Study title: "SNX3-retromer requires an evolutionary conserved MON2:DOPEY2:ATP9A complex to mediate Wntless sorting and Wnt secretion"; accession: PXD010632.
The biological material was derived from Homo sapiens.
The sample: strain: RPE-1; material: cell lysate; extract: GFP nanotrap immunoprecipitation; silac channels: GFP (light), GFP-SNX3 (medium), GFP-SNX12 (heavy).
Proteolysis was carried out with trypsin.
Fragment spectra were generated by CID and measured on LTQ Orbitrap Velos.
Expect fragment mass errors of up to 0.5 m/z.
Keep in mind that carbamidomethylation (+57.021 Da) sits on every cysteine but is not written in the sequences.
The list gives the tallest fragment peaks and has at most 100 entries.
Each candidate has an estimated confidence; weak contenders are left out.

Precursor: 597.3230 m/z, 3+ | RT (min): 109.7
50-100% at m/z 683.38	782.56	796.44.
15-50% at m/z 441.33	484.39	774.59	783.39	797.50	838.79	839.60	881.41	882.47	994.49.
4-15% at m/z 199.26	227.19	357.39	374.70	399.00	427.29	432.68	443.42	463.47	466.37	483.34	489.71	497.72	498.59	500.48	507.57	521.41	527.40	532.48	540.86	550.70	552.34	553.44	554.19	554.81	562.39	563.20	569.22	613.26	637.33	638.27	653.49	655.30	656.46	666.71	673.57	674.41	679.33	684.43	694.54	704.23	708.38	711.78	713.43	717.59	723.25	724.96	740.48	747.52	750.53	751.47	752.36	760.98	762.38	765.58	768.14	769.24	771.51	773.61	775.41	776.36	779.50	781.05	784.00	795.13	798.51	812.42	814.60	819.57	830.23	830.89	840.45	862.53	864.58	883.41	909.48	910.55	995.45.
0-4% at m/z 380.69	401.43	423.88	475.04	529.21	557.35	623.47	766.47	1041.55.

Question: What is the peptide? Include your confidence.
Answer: ILDK[Label:13C(6)15N(2)]CNEIINWLDK[Label:13C(6)15N(2)] (confident, 99%)

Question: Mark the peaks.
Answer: a2 (199.26), b2 (227.19), b7-17(2+) or b7-18(2+) (432.68), b7(2+) (441.33), b8(2+) (497.72), y4 (569.22), b5 (638.27), y5 (683.38), y5+i (684.43), y11(2+) (724.96), y12-18(2+) (773.61), y12(2+) (782.56), y6 (796.44), y6+i (797.50), y13(2+) (838.79), b7 (881.41), b7+i (882.47), y7 (909.48), y7+i (910.55), b8 (994.49), b8+i (995.45)

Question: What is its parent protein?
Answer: Heat shock cognate 71 kDa protein (HSPA8, P11142), residues 570 to 583.

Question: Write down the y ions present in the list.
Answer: y4, y5, y6, y7, y11, y12 and y13.

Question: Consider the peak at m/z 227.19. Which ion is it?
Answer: The ion at m/z 227.19 is b2, corresponding to the first 2 residues (IL), charge 1+.

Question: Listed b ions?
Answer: b2, b5, b7 and b8.